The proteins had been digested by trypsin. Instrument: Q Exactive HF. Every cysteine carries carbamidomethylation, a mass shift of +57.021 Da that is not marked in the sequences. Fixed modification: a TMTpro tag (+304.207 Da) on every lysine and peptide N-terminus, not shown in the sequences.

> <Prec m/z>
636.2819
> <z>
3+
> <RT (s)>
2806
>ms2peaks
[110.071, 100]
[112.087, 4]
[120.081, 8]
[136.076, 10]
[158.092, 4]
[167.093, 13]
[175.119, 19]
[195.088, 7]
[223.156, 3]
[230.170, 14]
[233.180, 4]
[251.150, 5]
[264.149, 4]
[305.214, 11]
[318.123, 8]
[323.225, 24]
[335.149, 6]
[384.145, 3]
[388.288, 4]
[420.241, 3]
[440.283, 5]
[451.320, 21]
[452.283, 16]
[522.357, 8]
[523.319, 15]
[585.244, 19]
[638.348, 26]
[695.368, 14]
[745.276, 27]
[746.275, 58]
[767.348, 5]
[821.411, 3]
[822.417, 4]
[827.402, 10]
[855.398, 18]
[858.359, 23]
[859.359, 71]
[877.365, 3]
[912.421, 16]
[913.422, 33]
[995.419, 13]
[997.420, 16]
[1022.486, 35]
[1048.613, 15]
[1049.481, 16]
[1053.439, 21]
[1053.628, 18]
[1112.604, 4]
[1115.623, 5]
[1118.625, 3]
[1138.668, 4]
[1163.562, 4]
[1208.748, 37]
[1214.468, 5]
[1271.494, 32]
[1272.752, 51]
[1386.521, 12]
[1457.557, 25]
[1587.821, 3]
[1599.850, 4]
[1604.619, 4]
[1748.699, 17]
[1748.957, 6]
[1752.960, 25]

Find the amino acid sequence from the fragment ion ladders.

Precursor neutral mass is 1905.824 Da (m/z 636.2819, charge state 3+).

From a start of water plus a proton (19.018), the y ions read from the C-terminal end:
y1 175.119: +156.101 = R
y2 335.149: +160.030 = C(+57.02)
y4 585.244: +250.095 = possibly S + Y
y5 745.276: +160.032 = C(+57.02)
y6 858.359: +113.083 = L/I
y7 995.419: +137.060 = H
The whole peptide (MH+) lies 911.41 above the last y ion, matching a gap that this step does not resolve

Here is the b series, read from the N-terminus and starting from a proton (1.007):
b1 452.283: +451.276 = F with the terminal +304.21
b2 523.319: +71.036 = A
b3 638.348: +115.029 = D
b4 695.368: +57.020 = G
b5 855.398: +160.030 = C(+57.02)
b6 912.421: +57.023 = G
b7 1049.481: +137.060 = H

These steps get as far as FADGCGHLC<250.095>CR, leaving the gaps open. Each L may be isoleucine.

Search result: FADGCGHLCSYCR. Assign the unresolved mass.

The gap of 250.095 is SY, calculated 250.095.
Its calculated mass is 1905.824 Da, and the precursor gives 1905.824.

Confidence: 0.99
Annotation:
ion	m/z
imm(H)	110.071
imm(R-NH3)	112.087
imm(F)	120.081
imm(Y)	136.076
y1-NH3	158.092
y1	175.119
cleaved tag	305.214
y2-NH3	318.123
y2	335.149
b1	452.283
b2	523.319
y4	585.244
b3	638.348
b4	695.368
y5	745.276
a5	827.402
b5	855.398
y6	858.359
b6	912.421
y7	995.419
b7	1049.481